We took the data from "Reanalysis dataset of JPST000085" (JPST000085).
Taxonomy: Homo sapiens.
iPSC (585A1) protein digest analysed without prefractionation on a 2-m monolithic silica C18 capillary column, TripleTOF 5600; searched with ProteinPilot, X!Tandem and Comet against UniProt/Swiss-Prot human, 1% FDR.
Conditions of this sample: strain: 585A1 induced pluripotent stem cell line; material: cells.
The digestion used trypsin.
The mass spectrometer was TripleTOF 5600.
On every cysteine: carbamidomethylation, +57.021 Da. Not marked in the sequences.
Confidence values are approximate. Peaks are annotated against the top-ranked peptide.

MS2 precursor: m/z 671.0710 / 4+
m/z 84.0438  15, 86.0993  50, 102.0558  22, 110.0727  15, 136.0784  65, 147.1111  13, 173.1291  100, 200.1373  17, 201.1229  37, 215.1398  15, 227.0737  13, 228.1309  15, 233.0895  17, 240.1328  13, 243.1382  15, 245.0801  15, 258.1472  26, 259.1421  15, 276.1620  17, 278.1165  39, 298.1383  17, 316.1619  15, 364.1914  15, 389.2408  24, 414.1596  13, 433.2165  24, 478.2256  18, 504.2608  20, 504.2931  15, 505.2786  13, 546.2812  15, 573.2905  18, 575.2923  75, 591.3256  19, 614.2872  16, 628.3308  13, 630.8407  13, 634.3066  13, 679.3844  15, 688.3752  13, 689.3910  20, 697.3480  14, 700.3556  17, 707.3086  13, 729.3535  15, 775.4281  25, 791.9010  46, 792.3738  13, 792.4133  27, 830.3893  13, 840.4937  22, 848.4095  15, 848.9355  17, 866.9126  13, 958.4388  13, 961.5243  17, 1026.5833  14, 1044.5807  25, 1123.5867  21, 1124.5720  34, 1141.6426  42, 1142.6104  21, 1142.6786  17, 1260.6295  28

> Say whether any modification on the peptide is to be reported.
The answer is no.

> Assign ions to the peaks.
147.1111: y1; 389.2408: y3; 504.2608: y4; 575.2923: y5; 688.3752: y6; 775.4281: y7; 1260.6295: y11; 866.9126: y15(2+); 201.1229: b2; 364.1914: b3; 478.2256: b4; 258.1472: y2-H2O; 729.3535: y13-NH3(2+); 573.2905: b5-H2O; 173.1291: a2; 84.0438: imm E-H2O; 86.0993: imm L/I; 110.0727: imm H; 136.0784: imm Y

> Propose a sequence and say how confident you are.
SIYNLNEDEELTHYGQSLADIEK
Confidence: near certain, 99%

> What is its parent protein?
Nucleolar protein 14 (NOP14, P78316), residues 117 to 139.